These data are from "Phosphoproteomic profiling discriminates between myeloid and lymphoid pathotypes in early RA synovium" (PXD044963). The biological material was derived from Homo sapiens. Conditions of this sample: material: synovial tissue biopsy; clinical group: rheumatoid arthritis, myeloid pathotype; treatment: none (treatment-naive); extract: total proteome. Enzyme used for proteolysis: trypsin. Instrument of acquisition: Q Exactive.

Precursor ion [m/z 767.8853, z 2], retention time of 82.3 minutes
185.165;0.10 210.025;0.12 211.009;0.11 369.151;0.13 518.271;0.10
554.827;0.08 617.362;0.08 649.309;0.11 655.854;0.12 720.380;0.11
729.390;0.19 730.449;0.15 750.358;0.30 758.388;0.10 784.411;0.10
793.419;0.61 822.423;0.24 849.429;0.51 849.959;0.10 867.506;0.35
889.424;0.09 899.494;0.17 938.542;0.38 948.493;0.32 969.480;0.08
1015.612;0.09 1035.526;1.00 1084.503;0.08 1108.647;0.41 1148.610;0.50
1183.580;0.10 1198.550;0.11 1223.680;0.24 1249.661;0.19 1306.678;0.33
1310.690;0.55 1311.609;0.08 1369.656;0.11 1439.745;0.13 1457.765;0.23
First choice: (carb)-GQGTLSVVTMYHAK [0.80]
Peak annotations: 518.271: y4, 649.309: y5 +M, 750.358: y6 +T, 849.429: y7 +V, 948.493: y8 +V, 1035.526: y9 +S, 1148.610: y10 +L, 1249.661: y11 +T, 1306.678: y12 +G, 369.151: b4-H2O